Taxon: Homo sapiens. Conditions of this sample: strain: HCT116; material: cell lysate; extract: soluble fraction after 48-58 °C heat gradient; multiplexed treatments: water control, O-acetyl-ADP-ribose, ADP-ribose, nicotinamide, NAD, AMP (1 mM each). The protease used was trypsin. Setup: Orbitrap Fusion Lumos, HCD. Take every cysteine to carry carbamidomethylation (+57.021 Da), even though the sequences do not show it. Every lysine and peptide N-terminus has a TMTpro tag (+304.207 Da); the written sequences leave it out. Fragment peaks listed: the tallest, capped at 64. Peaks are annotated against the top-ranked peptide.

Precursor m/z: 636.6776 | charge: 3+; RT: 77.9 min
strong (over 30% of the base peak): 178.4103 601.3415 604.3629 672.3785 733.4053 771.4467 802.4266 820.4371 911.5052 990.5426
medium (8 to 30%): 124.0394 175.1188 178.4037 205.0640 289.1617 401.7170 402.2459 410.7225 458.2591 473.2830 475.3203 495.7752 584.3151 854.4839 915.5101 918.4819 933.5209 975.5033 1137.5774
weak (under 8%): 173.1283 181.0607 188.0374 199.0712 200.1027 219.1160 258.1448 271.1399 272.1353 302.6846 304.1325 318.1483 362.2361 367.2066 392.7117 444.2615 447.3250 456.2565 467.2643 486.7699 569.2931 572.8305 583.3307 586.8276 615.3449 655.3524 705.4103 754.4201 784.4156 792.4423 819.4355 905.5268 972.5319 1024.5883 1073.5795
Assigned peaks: 175.12 is y(1) +R, 289.16 is y(2) +N, 402.25 is y(3) +L, 473.28 is y(4) +A, 601.34 is y(5) +Q, 672.38 is y(6) +A, 771.45 is y(7) +V, 918.48 is y(8) +M[+15.9949], 975.50 is y(9) +G, 362.24 is b(1) +G, 475.32 is b(2) +L, 604.36 is b(3) +E, 733.41 is b(4) +E, 820.44 is b(5) +S, 933.52 is b(6) +L, 990.54 is b(7) +G, 1137.58 is b(8) +M[+15.9949], 272.14 is y(2)-NH3, 456.26 is y(4)-NH3, 584.32 is y(5)-NH3, 655.35 is y(6)-NH3, 754.42 is y(7)-NH3, 854.48 is y(8)-CH4SO, 911.51 is y(9)-CH4SO, 1024.59 is y(10)-CH4SO, 802.43 is b(5)-H2O, 915.51 is b(6)-H2O, 972.53 is b(7)-H2O, 1073.58 is b(8)-CH4SO, 447.33 is a(2), 705.41 is a(4), 792.44 is a(5), 905.53 is a(6), 615.34 is parent-CH4SO+++, 200.10 is internal AQ, 205.06 is internal GM[+15.9949], 258.14 is internal SLG, 271.14 is internal AQA, 304.13 is internal GM[+15.9949]V, 318.15 is internal LGM[+15.9949]
What it could be:
  GLEESLGM[+15.9949]VAQALNR | 0.99
Molecular formula: C74[13C]7H139N21[15N]2O27S
Calculated monoisotopic mass: 1907.0107 Da
Precursor error: +0.1 ppm
Share of listed intensity explained: 79%
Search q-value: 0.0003
Protein: Esterase OVCA2 (OVCA2, Q8WZ82)
Position in protein: 94-108